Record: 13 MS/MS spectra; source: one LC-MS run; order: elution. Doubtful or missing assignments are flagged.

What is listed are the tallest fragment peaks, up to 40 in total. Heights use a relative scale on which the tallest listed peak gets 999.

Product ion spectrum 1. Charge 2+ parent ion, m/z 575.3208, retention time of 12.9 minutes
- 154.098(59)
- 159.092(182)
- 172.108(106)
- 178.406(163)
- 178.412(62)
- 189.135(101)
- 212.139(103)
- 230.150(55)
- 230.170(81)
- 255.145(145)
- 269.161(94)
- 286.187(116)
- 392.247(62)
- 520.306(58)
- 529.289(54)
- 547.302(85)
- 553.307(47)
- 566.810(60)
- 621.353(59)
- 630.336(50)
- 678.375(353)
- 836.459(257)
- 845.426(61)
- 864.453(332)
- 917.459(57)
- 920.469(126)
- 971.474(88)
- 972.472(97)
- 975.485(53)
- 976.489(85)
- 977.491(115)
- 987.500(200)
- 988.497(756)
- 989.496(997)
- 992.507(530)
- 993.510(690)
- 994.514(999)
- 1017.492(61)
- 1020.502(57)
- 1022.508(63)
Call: [TMTpro]-SQTGWPR[Methyl]
Confidence in the match: 0.90
Formula: C45[13C]7H81N13[15N]2O14; Share of listed intensity explained: 24%; Bonds covered: 6 of 6; Source protein: Cleavage and polyadenylation specificity factor subunit 5 (NUDT21, O43809); Residues: 9-15; Species: Homo sapiens
Peaks accounted for:
* 189.135 = y1 +R[Methyl]
* 286.187 = y2 +P
* 529.289 = y4 +GW
* 630.336 = y5 +T
* 392.247 = b1 +[TMTpro]-S
* 520.306 = b2 +Q
* 621.353 = b3 +T
* 678.375 = b4 +G
* 864.453 = b5 +W
* 172.108 = y1-NH3
* 269.161 = y2-NH3
* 836.459 = a5
* 566.810 = prec-NH3^2
* 159.092 = imm W

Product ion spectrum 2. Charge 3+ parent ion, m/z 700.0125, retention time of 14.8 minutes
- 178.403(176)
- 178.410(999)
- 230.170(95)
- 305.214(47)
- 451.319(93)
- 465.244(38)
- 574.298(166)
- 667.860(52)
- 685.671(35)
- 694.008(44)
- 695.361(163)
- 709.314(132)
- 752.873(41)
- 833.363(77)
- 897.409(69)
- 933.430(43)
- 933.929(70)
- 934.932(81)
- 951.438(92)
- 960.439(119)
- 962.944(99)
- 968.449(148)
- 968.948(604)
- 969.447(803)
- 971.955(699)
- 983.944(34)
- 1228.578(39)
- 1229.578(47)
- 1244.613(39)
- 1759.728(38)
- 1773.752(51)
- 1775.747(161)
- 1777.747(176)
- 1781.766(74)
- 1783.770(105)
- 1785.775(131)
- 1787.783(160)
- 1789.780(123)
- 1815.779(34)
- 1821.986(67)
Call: [TMTpro]-C[Carbamidomethyl]EDLETQTQSEK[TMTpro] + a sodium ion in place of a proton (+21.982 Da) (site open)
Confidence in the match: 0.40
Peaks accounted for:
* 451.319 = y1 +K[TMTpro]
* 574.298 = y7^2
* 695.361 = y9^2 +LE
* 752.873 = y10^2 +D
* 465.244 = b1 +[TMTpro]-C[Carbamidomethyl]
* 709.314 = b3 +ED
* 951.438 = b5 +LE
* 933.430 = b5-H2O
* 694.008 = prec-H2O^3
* 305.214 = intact tag

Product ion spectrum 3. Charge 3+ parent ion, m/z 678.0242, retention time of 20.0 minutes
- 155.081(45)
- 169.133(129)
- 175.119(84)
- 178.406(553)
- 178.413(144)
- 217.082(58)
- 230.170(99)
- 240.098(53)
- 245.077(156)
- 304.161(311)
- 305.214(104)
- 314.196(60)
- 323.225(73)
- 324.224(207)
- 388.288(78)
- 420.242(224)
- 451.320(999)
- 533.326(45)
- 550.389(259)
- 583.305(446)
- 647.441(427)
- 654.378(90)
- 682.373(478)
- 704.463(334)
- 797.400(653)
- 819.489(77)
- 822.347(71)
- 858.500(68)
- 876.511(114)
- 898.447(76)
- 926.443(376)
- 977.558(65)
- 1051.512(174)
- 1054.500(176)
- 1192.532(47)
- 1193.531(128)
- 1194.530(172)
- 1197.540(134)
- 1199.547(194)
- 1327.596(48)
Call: [TMTpro]-DYVDEQTGDGPVK[TMTpro] isolated at M+1
Confidence in the match: 0.99
Formula: C76[13C]14H141N17[15N]4O31; Share of listed intensity explained: 68%; Bonds covered: 12 of 12; Source protein: Syndetin (VPS50, Q96JG6); Residues: 570-582; Species: Homo sapiens
Peaks accounted for:
* 451.320 = y1 +K[TMTpro]
* 550.389 = y2 +V
* 647.441 = y3 +P
* 324.224 = y3^2
* 704.463 = y4 +G
* 819.489 = y5 +D
* 876.511 = y6 +G
* 977.558 = y7 +T
* 420.242 = b1 +[TMTpro]-D
* 583.305 = b2 +Y
* 682.373 = b3 +V
* 797.400 = b4 +D
* 926.443 = b5 +E
* 1054.500 = b6 +Q
* 1327.596 = b9 +TGD
* 858.500 = y6-H2O
* 654.378 = a3
* 898.447 = a5
* 155.081 = internal GP
* 217.082 = internal DE-CO
* 245.077 = internal DE
* 305.214 = intact tag

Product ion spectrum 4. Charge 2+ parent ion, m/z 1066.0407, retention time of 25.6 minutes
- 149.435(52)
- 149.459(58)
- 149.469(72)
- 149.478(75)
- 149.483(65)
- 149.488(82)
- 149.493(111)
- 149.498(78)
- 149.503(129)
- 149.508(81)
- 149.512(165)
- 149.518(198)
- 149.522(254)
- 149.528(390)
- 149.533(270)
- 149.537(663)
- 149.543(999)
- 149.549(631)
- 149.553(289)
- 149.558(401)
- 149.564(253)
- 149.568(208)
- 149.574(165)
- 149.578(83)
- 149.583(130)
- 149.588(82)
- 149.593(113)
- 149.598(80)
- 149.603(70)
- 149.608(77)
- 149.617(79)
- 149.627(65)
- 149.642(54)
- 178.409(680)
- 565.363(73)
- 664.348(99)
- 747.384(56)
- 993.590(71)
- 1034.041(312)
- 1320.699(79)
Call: [TMTpro]-TEEM[Oxidation]PN[Deamidated]DSVLENK[TMTpro]
Confidence in the match: 0.35
Peaks accounted for:
* 565.363 = y2 +NK[TMTpro]
* 993.590 = y6
* 1320.699 = y9 +PN[Deamidated]D
* 664.348 = b3 +[TMTpro]-TEE
* 747.384 = b4-CH4SO
* 1034.041 = prec-CH4SO^2

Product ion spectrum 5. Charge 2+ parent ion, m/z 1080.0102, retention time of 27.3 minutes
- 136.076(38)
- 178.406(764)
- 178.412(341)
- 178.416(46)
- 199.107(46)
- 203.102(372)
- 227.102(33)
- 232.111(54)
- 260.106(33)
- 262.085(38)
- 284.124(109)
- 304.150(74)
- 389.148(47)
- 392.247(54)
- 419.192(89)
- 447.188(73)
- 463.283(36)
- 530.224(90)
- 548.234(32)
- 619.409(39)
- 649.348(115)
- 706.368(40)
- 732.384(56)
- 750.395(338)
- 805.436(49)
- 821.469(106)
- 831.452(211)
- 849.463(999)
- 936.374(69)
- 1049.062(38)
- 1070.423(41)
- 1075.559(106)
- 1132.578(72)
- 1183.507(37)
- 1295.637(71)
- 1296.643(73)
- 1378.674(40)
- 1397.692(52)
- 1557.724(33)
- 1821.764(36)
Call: [TMTpro]-SAGETVPEGYTC[Carbamidomethyl]VEATPS
Confidence in the match: 0.99
Formula: C85[13C]7H144N20[15N]2O35S; Share of listed intensity explained: 65%; Bonds covered: 10 of 17; Source protein: DENN domain-containing protein 4C (DENND4C, Q5VZ89); Residues: 52-69; Species: Homo sapiens; Specificity: one end was not made by the enzyme
Peaks accounted for:
* 203.102 = y2 +PS
* 304.150 = y3 +T
* 392.247 = b1 +[TMTpro]-S
* 463.283 = b2 +A
* 649.348 = b4 +GE
* 750.395 = b5 +T
* 849.463 = b6 +V
* 1075.559 = b8 +PE
* 1132.578 = b9 +G
* 1295.637 = b10 +Y
* 732.384 = b5-H2O
* 831.452 = b6-H2O
* 1378.674 = b11-H2O
* 821.469 = a6
* 199.107 = internal TP
* 227.102 = internal PE
* 232.111 = internal C[Carbamidomethyl]V-CO
* 260.106 = internal C[Carbamidomethyl]V
* 262.085 = internal TC[Carbamidomethyl]
* 284.124 = internal PEG
* 389.148 = internal C[Carbamidomethyl]VE
* 447.188 = internal PEGY
* 548.234 = internal PEGYT
* 136.076 = imm Y
* 1296.643 = b10 isotope

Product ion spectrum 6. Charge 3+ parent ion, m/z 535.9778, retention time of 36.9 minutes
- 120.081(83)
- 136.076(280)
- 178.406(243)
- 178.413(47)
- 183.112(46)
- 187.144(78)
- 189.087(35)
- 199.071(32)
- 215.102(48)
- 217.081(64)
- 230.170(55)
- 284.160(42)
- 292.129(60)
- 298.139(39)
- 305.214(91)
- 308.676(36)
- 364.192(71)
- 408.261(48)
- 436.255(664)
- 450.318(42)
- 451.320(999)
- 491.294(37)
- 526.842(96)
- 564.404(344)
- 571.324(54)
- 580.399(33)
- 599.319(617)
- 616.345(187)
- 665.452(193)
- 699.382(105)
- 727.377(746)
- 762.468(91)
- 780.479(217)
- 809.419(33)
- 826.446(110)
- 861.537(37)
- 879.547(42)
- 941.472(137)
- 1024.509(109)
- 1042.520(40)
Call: [TMTpro]-MYQVDTLK[TMTpro]
Confidence in the match: 0.99
Formula: C60[13C]14H122N12[15N]4O20S; Share of listed intensity explained: 82%; Bonds covered: 7 of 7; Source protein: Leucine-rich repeat flightless-interacting protein 1 (LRRFIP1, Q32MZ4); Residues: 189-196; Species: Homo sapiens; Specificity: one end was not made by the enzyme
Peaks accounted for:
* 451.320 = y1 +K[TMTpro]
* 564.404 = y2 +L
* 665.452 = y3 +T
* 780.479 = y4 +D
* 879.547 = y5 +V
* 436.255 = b1 +[TMTpro]-M
* 599.319 = b2 +Y
* 727.377 = b3 +Q
* 826.446 = b4 +V
* 941.472 = b5 +D
* 1042.520 = b6 +T
* 762.468 = y4-H2O
* 861.537 = y5-H2O
* 809.419 = b4-NH3
* 1024.509 = b6-H2O
* 408.261 = a1
* 571.324 = a2
* 699.382 = a3
* 189.087 = internal DT-CO
* 199.071 = internal DT-H2O
* 215.102 = internal VD
* 217.081 = internal DT
* 292.129 = internal YQ
* 136.076 = imm Y
* 305.214 = intact tag

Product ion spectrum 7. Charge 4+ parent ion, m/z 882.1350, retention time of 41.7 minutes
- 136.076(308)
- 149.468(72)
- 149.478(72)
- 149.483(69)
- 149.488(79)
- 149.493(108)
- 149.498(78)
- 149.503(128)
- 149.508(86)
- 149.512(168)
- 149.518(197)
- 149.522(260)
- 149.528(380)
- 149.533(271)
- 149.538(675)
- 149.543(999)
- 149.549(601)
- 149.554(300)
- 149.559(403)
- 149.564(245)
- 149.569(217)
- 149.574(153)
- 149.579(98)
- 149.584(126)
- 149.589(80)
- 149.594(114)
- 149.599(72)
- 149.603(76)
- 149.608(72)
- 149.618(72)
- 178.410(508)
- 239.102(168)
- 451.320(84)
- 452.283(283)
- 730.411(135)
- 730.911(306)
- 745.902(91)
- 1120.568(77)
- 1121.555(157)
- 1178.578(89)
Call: [TMTpro]-FPSGN[Deamidated]QGGAGPSQGSGGGTGGSVYTEDNDDDLYG
Confidence in the match: 0.40
Lower-ranked matches: [TMTpro]-FPSGNQ[Deamidated]GGAGPSQGSGGGTGGSVYTEDNDDDLYG, probability 0.10
Peaks accounted for (first sequence):
* 239.102 = y2 +YG
* 452.283 = b1 +[TMTpro]-F
* 1121.555 = b9
* 1178.578 = b10 +G
* 136.076 = imm Y

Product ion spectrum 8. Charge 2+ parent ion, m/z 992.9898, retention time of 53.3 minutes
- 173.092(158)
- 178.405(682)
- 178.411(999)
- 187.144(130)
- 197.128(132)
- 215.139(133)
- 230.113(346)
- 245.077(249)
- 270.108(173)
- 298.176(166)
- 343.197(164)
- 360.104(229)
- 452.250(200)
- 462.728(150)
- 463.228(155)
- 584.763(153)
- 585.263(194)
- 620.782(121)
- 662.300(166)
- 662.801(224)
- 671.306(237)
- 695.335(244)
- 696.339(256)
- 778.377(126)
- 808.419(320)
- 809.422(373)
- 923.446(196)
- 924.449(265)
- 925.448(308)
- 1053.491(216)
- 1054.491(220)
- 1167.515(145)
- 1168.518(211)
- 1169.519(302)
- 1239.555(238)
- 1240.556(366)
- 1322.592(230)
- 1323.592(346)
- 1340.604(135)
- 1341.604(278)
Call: [TMTpro]-M[Oxidation]QDLDEDATLTQLAT
Confidence in the match: 0.75
Peaks accounted for:
* 452.250 = b1 +[TMTpro]-M[Oxidation]
* 695.335 = b3 +QD
* 808.419 = b4 +L
* 923.446 = b5 +D
* 1167.515 = b7 +ED
* 173.092 = y2-H2O

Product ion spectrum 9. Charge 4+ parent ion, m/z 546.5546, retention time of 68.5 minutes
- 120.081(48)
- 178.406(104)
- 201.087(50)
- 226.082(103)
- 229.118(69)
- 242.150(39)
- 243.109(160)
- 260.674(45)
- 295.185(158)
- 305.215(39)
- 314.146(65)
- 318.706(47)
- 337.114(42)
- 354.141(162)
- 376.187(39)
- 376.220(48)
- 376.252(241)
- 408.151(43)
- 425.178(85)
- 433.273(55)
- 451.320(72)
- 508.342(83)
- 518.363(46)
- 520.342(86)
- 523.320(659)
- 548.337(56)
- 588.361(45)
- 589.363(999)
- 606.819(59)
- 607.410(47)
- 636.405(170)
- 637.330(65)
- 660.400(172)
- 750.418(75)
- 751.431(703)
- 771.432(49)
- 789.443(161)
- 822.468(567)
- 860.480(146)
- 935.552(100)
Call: [TMTpro]-AFLDALQNQAEASS[Dehydrated]K[TMTpro]
Confidence in the match: 0.85
Formula: C84[13C]14H157N21[15N]4O30; Share of listed intensity explained: 80%; Bonds covered: 8 of 14; Source protein: Heat shock protein 75 kDa, mitochondrial (TRAP1, Q12931); Residues: 182-196; Species: Homo sapiens
Peaks accounted for:
* 451.320 = y1 +K[TMTpro]
* 520.342 = y2 +S[Dehydrated]
* 260.674 = y2^2
* 376.252 = b1 +[TMTpro]-A
* 523.320 = b2 +F
* 636.405 = b3 +L
* 751.431 = b4 +D
* 822.468 = b5 +A
* 935.552 = b6 +L
* 589.363 = y3-H2O
* 295.185 = y3-H2O^2
* 660.400 = y4-H2O
* 789.443 = y5-H2O
* 860.480 = y6-H2O
* 201.087 = internal AE
* 229.118 = internal LD
* 242.150 = internal LQ
* 243.109 = internal QN
* 314.146 = internal NQA
* 376.187 = internal FLD
* 120.081 = imm F
* 305.215 = intact tag

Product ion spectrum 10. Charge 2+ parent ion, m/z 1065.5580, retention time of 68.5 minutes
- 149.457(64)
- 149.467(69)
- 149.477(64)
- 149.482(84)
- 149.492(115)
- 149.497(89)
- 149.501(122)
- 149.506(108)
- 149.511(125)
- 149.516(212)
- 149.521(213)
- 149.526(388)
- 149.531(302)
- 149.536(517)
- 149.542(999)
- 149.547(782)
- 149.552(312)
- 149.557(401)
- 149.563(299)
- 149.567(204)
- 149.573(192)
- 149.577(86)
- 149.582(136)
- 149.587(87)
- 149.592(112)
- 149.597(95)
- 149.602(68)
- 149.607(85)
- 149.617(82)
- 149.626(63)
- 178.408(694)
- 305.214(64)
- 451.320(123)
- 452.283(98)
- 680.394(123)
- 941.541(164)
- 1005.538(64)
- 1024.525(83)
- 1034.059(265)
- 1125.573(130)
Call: [TMTpro]-FLDTNETPYFM[Oxidation]K[TMTpro]
Confidence in the match: 0.75
Peaks accounted for:
* 451.320 = y1 +K[TMTpro]
* 1005.538 = y5
* 452.283 = b1 +[TMTpro]-F
* 680.394 = b3 +LD
* 1024.525 = b6 +TNE
* 1125.573 = b7 +T
* 941.541 = y5-CH4SO
* 305.214 = intact tag

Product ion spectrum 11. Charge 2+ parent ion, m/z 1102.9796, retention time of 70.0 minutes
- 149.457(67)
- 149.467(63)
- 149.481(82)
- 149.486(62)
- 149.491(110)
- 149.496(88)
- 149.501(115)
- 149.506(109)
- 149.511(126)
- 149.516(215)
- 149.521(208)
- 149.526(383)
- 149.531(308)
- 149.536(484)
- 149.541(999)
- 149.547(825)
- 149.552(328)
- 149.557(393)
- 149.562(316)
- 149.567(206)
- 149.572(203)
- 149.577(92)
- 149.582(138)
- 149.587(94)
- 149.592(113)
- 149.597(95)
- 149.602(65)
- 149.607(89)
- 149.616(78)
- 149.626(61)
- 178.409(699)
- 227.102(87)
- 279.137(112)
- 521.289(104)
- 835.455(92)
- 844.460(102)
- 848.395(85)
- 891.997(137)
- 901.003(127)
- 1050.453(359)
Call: [TMTpro]-SEPDDSDPFSFDGPEIM[Oxidation]
Confidence in the match: 0.60
Peaks accounted for:
* 279.137 = y2 +IM[Oxidation]
* 521.289 = b2 +[TMTpro]-SE
* 848.395 = b5 +PDD
* 1050.453 = b7 +SD

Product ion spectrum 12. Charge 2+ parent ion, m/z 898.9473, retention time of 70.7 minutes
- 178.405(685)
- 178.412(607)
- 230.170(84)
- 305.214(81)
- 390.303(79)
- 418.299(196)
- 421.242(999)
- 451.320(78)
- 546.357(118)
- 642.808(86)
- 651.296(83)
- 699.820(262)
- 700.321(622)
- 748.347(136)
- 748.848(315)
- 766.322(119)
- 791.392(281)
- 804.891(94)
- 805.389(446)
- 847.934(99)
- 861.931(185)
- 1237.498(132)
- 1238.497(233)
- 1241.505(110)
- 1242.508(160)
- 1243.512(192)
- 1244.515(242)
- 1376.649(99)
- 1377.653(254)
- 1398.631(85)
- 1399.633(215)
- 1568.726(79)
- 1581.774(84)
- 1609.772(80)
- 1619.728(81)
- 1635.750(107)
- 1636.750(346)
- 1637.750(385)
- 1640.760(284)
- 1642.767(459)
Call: [TMTpro]-LQLQEDDDDPLIG and a sodium ion in place of a proton (+21.982 Da), position not fixed by the fragments
Confidence in the match: 0.40
Peaks accounted for:
* 651.296 = y6
* 766.322 = y7 +D
* 418.299 = b1 +[TMTpro]-L
* 546.357 = b2 +Q
* 1398.631 = b9
* 390.303 = a1
* 305.214 = intact tag

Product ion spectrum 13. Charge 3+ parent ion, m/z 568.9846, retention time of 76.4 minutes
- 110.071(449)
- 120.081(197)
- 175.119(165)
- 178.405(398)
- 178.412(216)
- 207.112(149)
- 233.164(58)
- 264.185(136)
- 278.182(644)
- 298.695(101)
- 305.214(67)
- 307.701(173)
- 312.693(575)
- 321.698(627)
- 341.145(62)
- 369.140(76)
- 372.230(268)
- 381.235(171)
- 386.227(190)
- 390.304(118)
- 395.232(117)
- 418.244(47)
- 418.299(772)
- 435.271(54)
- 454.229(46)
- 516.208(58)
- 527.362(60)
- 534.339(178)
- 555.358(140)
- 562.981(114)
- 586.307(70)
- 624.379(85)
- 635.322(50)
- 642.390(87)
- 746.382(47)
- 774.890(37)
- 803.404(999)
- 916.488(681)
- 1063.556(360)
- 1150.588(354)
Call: [TMTpro]-LHSFLGD[Dehydrated]DVFLR
Confidence in the match: 0.45
Lower-ranked matches: [TMTpro]-LHSFLGDD[Dehydrated]VFLR, probability 0.45
Source protein: Glycogen phosphorylase, liver form (PYGL, P06737); Residues: 522-533; Species: Homo sapiens
Peaks accounted for (first sequence):
* 175.119 = y1 +R
* 435.271 = y3 +FL
* 534.339 = y4 +V
* 746.382 = y6 +D[Dehydrated]D
* 803.404 = y7 +G
* 916.488 = y8 +L
* 1063.556 = y9 +F
* 1150.588 = y10 +S
* 418.299 = b1 +[TMTpro]-L
* 555.358 = b2 +H
* 278.182 = b2^2
* 642.390 = b3 +S
* 321.698 = b3^2
* 395.232 = b4^2 +F
* 586.307 = b8^2
* 418.244 = y3-NH3
* 635.322 = y11-H2O^2
* 624.379 = b3-H2O
* 312.693 = b3-H2O^2
* 386.227 = b4-H2O^2
* 390.304 = a1
* 527.362 = a2
* 562.981 = prec-H2O^3
* 369.140 = internal GD[Dehydrated]DV
* 110.071 = imm H
* 120.081 = imm F
* 305.214 = intact tag

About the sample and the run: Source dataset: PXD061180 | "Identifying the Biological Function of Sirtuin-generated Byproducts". Species of origin: Homo sapiens. Peptides were generated by digestion with trypsin. For these measurements the instrument was Orbitrap Fusion Lumos and fragmentation was done by HCD.